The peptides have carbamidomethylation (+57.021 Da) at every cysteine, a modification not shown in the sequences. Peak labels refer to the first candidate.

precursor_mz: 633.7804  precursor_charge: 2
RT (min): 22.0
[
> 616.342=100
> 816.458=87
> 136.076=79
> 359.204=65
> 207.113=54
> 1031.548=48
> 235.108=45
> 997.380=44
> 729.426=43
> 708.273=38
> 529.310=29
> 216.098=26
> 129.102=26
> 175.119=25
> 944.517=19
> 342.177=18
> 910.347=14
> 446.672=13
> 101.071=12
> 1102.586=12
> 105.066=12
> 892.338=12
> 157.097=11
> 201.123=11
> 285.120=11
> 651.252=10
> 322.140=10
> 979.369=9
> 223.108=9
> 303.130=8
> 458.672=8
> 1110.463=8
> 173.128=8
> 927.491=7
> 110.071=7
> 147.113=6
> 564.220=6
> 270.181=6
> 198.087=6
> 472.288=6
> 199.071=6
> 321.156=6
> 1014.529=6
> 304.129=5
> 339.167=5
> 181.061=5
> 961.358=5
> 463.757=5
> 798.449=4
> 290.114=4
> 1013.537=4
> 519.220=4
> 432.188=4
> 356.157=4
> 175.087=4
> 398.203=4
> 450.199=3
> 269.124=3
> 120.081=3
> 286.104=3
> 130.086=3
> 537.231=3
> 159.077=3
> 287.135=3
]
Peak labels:
y1: 175.119
y5: 564.220
y6: 651.252
y7: 708.273
y8: 910.347
y9: 997.380
y10: 1110.463
b2: 157.097
b3: 270.181
y8-H2O: 892.338
y8-H2O 2+: 446.672
y9-H2O: 979.369
a2: 129.102
Interpretation: GVISW[Oxidation]GSGCGDR, 0.90
Modified residues: oxidation on W5
Molecular formula: C51H79N17O19S
Calculated monoisotopic mass: 1265.5459 Da
Error: +0.3 ppm
Explained intensity: 21%
Bond coverage: 7 of 11
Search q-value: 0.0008
Protein match: Coagulation factor XII (F12, Q80YC5)
Position in protein: 564-575
Precursor neutral mass: 1265.546 Da

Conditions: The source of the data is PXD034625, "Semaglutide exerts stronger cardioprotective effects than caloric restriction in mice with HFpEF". Derived from Mus musculus. Proteins from plasma digested with trypsin, peptides fractionated offline (Dionex Ultimate 3000), separated by Easy-nLC 1200 and measured on Orbitrap Exploris 480 or Q Exactive HF; DDA library runs, DIA for samples. Digestion protease: trypsin. The data were collected using HCD fragmentation.